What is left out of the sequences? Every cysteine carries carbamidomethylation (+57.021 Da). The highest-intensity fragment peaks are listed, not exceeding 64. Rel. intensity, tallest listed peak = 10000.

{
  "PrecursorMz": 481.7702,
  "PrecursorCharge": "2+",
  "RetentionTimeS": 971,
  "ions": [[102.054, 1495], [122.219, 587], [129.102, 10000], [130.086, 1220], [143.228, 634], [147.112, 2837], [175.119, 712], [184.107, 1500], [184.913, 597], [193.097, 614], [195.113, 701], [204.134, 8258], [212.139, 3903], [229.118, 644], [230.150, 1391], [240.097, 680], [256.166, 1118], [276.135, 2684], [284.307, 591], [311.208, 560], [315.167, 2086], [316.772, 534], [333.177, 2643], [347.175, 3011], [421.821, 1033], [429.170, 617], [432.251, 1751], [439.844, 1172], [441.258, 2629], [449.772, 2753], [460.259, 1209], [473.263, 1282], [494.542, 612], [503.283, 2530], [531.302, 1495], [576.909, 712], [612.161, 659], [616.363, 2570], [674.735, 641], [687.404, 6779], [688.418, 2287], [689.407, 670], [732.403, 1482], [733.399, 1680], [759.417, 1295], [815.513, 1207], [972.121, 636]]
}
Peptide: M[+15.9949]KALAVEGK
Confidence: confident, 99%
Lower-ranked matches: nothing close
PTMs: oxidation on M1
Molecular formula: C41H75N11O13S
Precursor mass error: -0.8 ppm
Explained intensity: 72%
Bond coverage: 8 of 8
Stretches of unproven order: none
Ion assignments: 147.112 (y1) | 204.134 (y2) | 333.177 (y3) | 432.251 (y4) | 503.283 (y5) | 616.363 (y6) | 687.404 (y7) | 815.513 (y8) | 276.135 (b2) | 347.175 (b3) | 460.259 (b4) | 531.302 (b5) | 759.417 (b7) | 129.102 (y1-H2O) | 130.086 (y1-NH3) | 315.167 (y3-H2O) | 212.139 (b2-CH4SO) | 449.772 (precursor-CH4SO^2) | 473.263 (precursor-NH3^2) | 229.118 (int. VE) | 256.166 (int. ALA) | 102.054 (imm E)

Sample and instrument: Organism of origin: Homo sapiens. Protease for the digest: trypsin. Fragmentation was done with HCD.